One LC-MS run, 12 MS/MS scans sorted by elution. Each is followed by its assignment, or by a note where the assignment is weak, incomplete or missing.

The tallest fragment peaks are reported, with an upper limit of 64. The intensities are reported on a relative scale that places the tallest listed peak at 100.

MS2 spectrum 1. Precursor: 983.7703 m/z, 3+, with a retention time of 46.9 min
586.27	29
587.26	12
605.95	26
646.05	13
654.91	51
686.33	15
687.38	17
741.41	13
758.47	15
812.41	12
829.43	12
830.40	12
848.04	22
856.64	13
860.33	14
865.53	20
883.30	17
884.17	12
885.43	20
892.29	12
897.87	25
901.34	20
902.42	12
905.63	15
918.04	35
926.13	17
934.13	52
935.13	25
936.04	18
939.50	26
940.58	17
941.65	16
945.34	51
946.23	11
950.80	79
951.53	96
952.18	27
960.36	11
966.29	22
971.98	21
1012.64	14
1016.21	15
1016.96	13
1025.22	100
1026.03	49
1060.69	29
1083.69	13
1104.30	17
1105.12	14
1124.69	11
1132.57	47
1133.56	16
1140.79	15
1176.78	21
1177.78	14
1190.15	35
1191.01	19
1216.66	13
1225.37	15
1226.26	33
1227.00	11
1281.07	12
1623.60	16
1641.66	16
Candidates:
- EELQAN(deam)GSAPAADKEEPAS(ph)GSAATPAAAEK [90%]
Matched intensity: 45%
Peak identities: 586.27 is y6, 587.26 is y6 isotope, 654.91 is y14^2+, 686.33 is b6, 687.38 is y7, 741.41 is y8-17, 758.47 is y8, 829.43 is y9, 830.40 is b8, 848.04 is y17^2+, 856.64 is y18-98^2+, 860.33 is y27^3+, 883.30 is b9-18, 884.17 is b9-18 isotope, 897.87 is y28^3+, 901.34 is b9, 902.42 is b9 isotope, 905.63 is y18^2+ or b18^2+, 951.53 is parent-98^3+, 1025.22 is y21^2+, 1060.69 is y22^2+, 1104.30 is y23^2+, 1132.57 is y24^2+, 1176.78 is y26-98^2+, 1190.15 is y25^2+, 1641.66 is b16

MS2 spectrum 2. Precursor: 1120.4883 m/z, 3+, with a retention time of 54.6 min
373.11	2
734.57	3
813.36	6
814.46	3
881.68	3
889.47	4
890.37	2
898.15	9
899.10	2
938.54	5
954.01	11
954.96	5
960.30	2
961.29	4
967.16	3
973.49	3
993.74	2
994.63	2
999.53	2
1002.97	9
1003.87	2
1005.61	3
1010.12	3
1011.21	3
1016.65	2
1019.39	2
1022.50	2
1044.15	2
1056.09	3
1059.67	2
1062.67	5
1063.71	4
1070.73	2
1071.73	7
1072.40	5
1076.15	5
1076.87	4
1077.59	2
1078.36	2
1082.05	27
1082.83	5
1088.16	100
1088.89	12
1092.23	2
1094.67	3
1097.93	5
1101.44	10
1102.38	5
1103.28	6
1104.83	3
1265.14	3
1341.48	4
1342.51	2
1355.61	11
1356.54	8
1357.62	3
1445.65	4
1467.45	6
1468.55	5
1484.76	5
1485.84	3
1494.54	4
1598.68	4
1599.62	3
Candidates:
- TEDERITN(deam)HEDGSPVNEPNETT(ph)PLTEPEK [45%]
- TEDERITNHEDGSPVNEPNETT(ph)PLTEPEK isolated at M+1 [10%]
- TEDERITNHEDGSPVN(deam)EPNETT(ph)PLTEPEK [10%]
- TEDERITNHEDGS(ph)PVNEPNETTPLTEPEK isolated at M+1 [10%]
Peak identities for the leading candidate: 373.11 is y3, 813.36 is y7, 814.46 is y7 isotope, 898.15 is b16^2+, 954.01 is b17-18^2+, 960.30 is b8, 1010.12 is y18^2+, 1088.16 is parent-98^3+, 1341.48 is b11, 1342.51 is b11 isotope, 1467.45 is b13-18

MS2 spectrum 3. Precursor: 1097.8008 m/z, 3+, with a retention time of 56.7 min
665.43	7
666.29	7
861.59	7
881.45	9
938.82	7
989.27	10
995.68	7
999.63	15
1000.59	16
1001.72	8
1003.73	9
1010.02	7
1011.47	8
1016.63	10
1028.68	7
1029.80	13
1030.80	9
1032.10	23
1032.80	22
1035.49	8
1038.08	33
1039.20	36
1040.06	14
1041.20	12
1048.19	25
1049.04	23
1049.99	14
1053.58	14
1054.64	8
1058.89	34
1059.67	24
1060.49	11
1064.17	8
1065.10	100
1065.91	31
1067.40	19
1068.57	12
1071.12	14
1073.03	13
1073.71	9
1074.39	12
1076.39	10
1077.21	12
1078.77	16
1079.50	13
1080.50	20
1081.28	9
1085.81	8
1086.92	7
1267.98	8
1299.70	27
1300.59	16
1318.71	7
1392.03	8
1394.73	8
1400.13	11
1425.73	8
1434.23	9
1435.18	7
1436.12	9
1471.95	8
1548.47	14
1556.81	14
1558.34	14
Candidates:
- KKS(ph)PATPQAKPDGAAGM(ox)AAEEEEDEYSGGLC(cam) isolated at M+1 [25%]
- KKSPATPQAKPDGAAGM(ox)AAEEEEDEYS(ph)GGLC(cam) isolated at M+1 [10%]
- KKSPAT(ph)PQAKPDGAAGM(ox)AAEEEEDEYSGGLC(cam) isolated at M+1 [10%]
Positional isomers that this scan does not fully resolve.
Peak identities for the leading candidate: 1000.59 is b29^3+, 1011.47 is y9-18, 1038.08 is b30^3+, 1065.10 is parent-98^3+, 1067.40 is b21^2+, 1299.70 is y25^2+, 1434.23 is y28^2+ or b27-18^2+, 1471.95 is b28^2+, 1556.81 is b30^2+

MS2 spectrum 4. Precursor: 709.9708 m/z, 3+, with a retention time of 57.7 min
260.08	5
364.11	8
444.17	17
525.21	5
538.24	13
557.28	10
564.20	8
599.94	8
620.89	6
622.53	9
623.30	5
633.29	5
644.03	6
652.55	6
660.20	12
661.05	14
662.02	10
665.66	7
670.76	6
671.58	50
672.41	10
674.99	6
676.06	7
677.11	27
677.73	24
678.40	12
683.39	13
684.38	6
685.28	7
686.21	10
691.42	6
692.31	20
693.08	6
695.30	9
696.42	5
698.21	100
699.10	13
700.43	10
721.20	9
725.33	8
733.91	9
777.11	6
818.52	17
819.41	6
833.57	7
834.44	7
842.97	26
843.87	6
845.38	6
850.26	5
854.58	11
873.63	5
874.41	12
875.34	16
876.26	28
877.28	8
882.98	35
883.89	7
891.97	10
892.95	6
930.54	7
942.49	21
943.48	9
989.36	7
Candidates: no reliable match

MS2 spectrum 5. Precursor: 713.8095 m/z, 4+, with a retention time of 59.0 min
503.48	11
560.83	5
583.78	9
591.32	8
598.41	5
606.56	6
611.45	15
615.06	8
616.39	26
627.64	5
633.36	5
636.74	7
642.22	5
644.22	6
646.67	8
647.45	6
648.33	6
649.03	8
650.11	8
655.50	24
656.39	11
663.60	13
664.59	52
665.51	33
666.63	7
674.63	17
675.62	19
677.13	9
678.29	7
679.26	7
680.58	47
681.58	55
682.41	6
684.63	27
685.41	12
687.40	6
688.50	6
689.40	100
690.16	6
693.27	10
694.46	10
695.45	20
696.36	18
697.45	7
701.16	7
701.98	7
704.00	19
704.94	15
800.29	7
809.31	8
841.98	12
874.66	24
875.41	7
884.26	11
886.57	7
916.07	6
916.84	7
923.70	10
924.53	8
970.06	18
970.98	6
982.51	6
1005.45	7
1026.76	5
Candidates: no peptide assigned

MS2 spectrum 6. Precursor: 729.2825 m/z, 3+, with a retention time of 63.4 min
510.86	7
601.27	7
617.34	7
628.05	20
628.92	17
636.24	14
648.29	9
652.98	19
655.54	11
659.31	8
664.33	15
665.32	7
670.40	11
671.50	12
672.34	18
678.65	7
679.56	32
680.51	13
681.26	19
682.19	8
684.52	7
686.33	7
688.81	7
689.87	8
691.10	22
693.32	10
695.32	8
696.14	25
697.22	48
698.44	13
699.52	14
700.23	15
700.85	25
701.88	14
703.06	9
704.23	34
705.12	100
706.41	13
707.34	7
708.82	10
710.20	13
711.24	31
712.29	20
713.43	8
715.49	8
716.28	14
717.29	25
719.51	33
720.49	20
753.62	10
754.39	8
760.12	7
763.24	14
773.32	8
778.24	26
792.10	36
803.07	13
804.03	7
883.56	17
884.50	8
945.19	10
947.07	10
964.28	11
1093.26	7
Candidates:
- DYEEVGVDSVEGEGEEEGEE [45%]
Peak identities: 636.24 is b5, 693.32 is b6, 705.12 is b13^2+, 778.24 is y7, 792.10 is b7, 964.28 is y9

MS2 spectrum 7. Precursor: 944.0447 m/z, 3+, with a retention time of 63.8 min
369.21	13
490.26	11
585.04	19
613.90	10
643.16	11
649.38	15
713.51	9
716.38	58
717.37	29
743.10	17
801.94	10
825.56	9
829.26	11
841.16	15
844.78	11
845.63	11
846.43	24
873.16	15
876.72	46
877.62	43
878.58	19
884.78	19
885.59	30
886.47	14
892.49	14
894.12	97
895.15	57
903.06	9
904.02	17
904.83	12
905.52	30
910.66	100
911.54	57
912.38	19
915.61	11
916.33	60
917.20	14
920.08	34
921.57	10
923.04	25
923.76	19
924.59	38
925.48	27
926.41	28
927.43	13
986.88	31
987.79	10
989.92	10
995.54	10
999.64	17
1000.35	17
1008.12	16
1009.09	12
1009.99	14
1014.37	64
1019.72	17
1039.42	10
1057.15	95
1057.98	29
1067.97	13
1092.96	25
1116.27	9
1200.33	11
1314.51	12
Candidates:
- DGEQS(ph)PSEAS(ph)PSAQAGPENIPEPMSR isolated at M+2 [75%]
- DGEQS(ph)PS(ph)EASPSAQAGPENIPEPMSR isolated at M+2 [20%]
Positional isomers that this scan does not fully resolve.
Peak identities for the leading candidate: 490.26 is y4, 613.90 is y11^2+, 649.38 is y12^2+, 713.51 is y13^2+, 716.38 is y6, 801.94 is b15^2+, 829.26 is y7, 841.16 is y16^2+, 910.66 is parent-98^3+, 924.59 is y17^2+, 926.41 is y8-17, 927.43 is y8-17 isotope, 1000.35 is b19^2+, 1008.12 is b20-98^2+, 1057.15 is b20^2+, 1067.97 is y20^2+, 1200.33 is y22^2+

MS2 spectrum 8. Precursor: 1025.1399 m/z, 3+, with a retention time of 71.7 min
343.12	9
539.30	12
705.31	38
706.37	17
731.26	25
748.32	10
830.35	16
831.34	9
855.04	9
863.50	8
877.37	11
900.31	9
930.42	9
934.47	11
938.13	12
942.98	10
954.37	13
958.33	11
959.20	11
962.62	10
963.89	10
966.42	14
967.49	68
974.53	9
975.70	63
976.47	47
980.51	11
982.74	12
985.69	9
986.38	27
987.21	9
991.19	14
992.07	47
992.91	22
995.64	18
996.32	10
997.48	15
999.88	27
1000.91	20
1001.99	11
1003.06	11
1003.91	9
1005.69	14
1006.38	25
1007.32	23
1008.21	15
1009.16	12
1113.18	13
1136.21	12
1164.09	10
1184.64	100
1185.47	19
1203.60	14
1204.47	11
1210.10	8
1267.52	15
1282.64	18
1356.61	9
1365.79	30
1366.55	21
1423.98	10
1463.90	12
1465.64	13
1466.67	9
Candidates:
- VQPPSPVPPGAEAS(ph)DSSDDESLYQPVPVK isolated at M+1 [30%]
- VQPPSPVPPGAEASDSSDDES(ph)LYQPVPVK isolated at M+1 [25%]
- VQPPSPVPPGAEASDS(ph)SDDESLYQPVPVK isolated at M+1 [20%]
- VQPPSPVPPGAEASDSS(ph)DDESLYQPVPVK isolated at M+1 [15%]
Positional isomers that this scan does not fully resolve.
Peak identities for the leading candidate: 343.12 is y3, 539.30 is y5, 705.31 is b7, 830.35 is y7, 831.34 is y7 isotope, 974.53 is y18-98^2+, 992.07 is parent-98^3+, 1113.18 is b22-18^2+, 1136.21 is y21^2+, 1184.64 is y22^2+, 1203.60 is b23^2+, 1267.52 is b24^2+ or b25-98^2+, 1282.64 is y24^2+, 1356.61 is b26-18^2+, 1365.79 is b26^2+ or y26-18^2+, 1463.90 is b28^2+

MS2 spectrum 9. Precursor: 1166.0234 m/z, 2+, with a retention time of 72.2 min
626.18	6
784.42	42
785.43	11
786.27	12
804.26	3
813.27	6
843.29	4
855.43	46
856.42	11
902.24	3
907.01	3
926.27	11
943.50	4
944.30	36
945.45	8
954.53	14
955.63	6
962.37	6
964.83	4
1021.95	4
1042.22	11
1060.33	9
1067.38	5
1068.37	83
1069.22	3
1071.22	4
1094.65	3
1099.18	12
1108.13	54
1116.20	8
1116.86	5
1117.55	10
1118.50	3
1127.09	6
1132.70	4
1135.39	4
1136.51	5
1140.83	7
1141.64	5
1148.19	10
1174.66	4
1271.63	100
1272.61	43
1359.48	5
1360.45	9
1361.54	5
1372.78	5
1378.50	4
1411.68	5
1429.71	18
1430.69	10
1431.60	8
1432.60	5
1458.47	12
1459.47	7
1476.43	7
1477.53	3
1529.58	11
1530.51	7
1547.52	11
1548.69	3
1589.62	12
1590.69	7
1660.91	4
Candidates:
- GDVMS(ph)TAC(cam)GTPGYVAPEVLAQK [75%]
- GDVMST(ph)AC(cam)GTPGYVAPEVLAQK [25%]
Positional isomers that this scan does not fully resolve.
Peak identities for the leading candidate: 784.42 is y7, 785.43 is y7 isotope, 804.26 is b8-98, 855.43 is y8, 856.42 is y8 isotope, 902.24 is b8, 954.53 is y9, 955.63 is y9 isotope, 962.37 is b10-98, 1042.22 is b10-18, 1060.33 is b10, 1117.55 is y10, 1118.50 is y10 isotope, 1174.66 is y11, 1271.63 is y12, 1272.61 is y12 isotope, 1359.48 is b13-18, 1360.45 is b13-17, 1361.54 is b13-17 isotope, 1372.78 is y13, 1378.50 is b14-98, 1411.68 is y14-18, 1429.71 is y14, 1430.69 is y14 isotope, 1458.47 is b14-18, 1459.47 is b14-18 isotope, 1476.43 is b14, 1477.53 is b14 isotope, 1529.58 is b15-18, 1530.51 is b15-18 isotope, 1547.52 is b15, 1548.69 is b15 isotope, 1589.62 is y15, 1590.69 is y15 isotope, 1660.91 is y16

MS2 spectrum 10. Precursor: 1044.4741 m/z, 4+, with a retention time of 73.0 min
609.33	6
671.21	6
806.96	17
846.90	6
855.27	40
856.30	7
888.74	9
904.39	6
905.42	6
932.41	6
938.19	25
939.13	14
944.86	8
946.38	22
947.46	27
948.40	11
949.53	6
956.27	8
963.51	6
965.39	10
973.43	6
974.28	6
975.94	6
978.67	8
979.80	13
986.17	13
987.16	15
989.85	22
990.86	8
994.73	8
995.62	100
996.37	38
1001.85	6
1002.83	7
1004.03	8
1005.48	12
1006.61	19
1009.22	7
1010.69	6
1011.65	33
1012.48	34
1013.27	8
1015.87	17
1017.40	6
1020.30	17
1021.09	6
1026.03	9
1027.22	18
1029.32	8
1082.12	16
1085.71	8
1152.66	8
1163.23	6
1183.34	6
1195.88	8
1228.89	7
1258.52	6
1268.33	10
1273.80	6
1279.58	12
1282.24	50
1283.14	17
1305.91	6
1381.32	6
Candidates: unknown

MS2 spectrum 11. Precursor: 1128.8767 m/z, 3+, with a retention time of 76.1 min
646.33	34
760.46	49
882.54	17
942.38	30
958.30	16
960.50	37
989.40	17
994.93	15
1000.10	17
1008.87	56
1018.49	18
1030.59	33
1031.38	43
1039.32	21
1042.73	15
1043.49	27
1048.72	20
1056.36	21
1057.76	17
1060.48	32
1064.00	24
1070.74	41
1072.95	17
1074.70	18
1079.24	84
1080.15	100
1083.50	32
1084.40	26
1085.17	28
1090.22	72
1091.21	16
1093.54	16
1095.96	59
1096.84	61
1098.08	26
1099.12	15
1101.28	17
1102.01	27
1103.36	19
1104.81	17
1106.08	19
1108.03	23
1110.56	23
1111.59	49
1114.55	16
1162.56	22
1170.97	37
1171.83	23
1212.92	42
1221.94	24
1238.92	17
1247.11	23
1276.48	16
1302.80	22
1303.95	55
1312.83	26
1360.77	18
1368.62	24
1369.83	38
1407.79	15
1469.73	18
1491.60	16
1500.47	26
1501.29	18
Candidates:
- AELAPETTETPVETPETVQATDLSLNPEEGSK isolated at M+1 [80%]
- AELAPETTETPVETPETVQ(deam)ATDLSLNPEEGSK [10%]
Either deamidation, or the instrument picked a heavier isotope.
Peak identities for the leading candidate: 646.33 is y6, 760.46 is y7, 942.38 is b9 or y9-18, 958.30 is y18^2+, 960.50 is y9, 1008.87 is y19^2+, 1043.49 is b10, 1072.95 is y20^2+, 1170.97 is y22^2+, 1212.92 is b23^2+, 1221.94 is y23^2+, 1247.11 is b24-18^2+, 1303.95 is b25-18^2+, 1312.83 is b25^2+, 1360.77 is y13, 1368.62 is b13, 1369.83 is b26^2+, 1469.73 is b14, 1500.47 is y28^2+

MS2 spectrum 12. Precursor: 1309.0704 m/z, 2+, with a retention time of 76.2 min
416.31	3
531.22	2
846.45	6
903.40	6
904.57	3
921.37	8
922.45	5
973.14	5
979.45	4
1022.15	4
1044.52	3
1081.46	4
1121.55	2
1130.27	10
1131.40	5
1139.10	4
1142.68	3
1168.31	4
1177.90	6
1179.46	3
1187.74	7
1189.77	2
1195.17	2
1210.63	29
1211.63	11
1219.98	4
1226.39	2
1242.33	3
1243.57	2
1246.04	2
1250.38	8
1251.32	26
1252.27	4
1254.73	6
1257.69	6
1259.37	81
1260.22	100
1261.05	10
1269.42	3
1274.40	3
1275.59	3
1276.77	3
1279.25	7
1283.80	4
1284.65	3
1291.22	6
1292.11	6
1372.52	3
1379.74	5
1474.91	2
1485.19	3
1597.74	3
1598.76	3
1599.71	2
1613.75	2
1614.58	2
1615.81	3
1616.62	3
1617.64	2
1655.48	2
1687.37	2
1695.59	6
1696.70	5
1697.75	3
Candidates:
- IEDSEPHIPLIDDT(ph)DAEDDAPTK isolated at M+1 [99%]
Matched intensity: 30%
Peak identities: 416.31 is y4, 531.22 is y5, 846.45 is y8, 903.40 is b8-18, 904.57 is b8-18 isotope, 921.37 is b8, 922.45 is b8 isotope, 1044.52 is y10-98, 1130.27 is y20^2+, 1259.37 is parent-98^2+, 1274.40 is y12-98, 1372.52 is y12, 1597.74 is y15-98, 1655.48 is b14, 1695.59 is y15, 1696.70 is y15 isotope

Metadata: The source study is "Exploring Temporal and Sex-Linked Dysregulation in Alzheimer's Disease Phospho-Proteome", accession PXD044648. The sample under study is from Mus musculus. Global hippocampal phosphoproteome profiling of the 5XFAD familial Alzheimer's disease mouse model versus wild-type mice across three ages (three, six and nine months) with equal numbers of males and females. These runs belong to the nine-month time point. Recorded for this sample: material: hippocampus; time: 9 months of age; extract: TiO2-enriched phosphopeptides. Protease used: trypsin. Acquisition details: instrument LTQ Orbitrap Elite, fragmentation CID. Fragments were measured at unit resolution, so match them within 0.5 m/z.